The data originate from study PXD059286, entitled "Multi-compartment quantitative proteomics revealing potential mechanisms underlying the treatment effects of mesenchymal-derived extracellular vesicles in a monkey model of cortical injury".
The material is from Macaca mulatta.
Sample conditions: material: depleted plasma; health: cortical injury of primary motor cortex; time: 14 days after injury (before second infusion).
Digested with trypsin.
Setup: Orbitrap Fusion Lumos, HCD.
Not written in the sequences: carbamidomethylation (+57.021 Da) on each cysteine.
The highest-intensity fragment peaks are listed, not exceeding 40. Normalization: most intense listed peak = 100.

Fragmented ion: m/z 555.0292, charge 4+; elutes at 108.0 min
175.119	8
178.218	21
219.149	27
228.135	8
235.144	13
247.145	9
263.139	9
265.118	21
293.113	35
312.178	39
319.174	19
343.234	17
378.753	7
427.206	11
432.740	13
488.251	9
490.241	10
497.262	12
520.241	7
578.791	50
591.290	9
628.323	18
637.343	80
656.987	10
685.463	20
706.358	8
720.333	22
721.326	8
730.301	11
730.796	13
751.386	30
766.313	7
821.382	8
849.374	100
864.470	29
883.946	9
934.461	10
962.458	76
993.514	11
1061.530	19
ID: (-18.01)-EGAIHTEELVYELNPLDHR
P(correct): 0.70
Observed mass: 2216.088 Da
Ion assignments: y1 = 175.119; int LN = 228.135; int VY-CO = 235.144; int VY = 263.139; int YE-CO = 265.118; int YE = 293.113; y2 = 312.178; y5++ = 319.174; y3 = 427.206; y7++ = 432.740; y8-H2O++ = 488.251; b5 = 490.241; y8++ = 497.262; int YELN = 520.241; y9++ = 578.791; b6 = 591.290; y10++ = 628.323; y5 = 637.343; b7 = 720.333; y6 = 751.386; a8 = 821.382; b8 = 849.374; y7 = 864.470; a9 = 934.461; b9 = 962.458; y8 = 993.514; b10 = 1061.530